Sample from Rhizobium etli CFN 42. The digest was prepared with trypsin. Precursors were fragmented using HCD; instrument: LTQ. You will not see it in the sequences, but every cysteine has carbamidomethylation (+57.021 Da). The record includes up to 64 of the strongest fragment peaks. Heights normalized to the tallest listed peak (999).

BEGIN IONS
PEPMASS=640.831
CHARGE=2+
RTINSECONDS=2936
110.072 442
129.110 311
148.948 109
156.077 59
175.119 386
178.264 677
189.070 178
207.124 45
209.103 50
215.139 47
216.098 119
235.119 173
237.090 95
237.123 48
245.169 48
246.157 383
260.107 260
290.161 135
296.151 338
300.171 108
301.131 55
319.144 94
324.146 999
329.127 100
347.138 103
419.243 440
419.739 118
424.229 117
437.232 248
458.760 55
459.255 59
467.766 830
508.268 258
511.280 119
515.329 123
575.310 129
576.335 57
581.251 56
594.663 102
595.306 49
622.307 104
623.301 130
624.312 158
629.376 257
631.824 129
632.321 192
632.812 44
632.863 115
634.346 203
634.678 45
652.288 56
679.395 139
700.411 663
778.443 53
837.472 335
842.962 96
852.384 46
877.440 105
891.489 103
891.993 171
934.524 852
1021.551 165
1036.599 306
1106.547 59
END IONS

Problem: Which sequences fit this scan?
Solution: {"MGASPHANGGLLR": "99%"}

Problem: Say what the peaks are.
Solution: imm. H (110.072), y1 (175.119), b2 (189.070), int PH-CO (207.124), int HA (209.103), int GAS (216.098), int PH (235.119), b3 (260.107), a4 (319.144), b4-H2O (329.127), b4 (347.138), y8 2+ (419.243), y9-NH3 2+ (459.255), y9 2+ (467.766), y10 2+ (511.280), y5 (515.329), y12 2+ (575.310), b6 (581.251), y6 (629.376), prec-H2O 2+ (631.824), prec-NH3 2+ (632.321), b7 (652.288), y7 (700.411), y8 (837.472), y9 (934.524), y10 (1021.551), b12 (1106.547)

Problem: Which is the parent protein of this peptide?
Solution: Probable phosphoketolase (RHE_CH03442, Q2K4N7), residues 363 to 375.

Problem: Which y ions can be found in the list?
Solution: y1, y5, y6, y7, y8, y9, y10 and y12.

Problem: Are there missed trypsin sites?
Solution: The peptide contains none.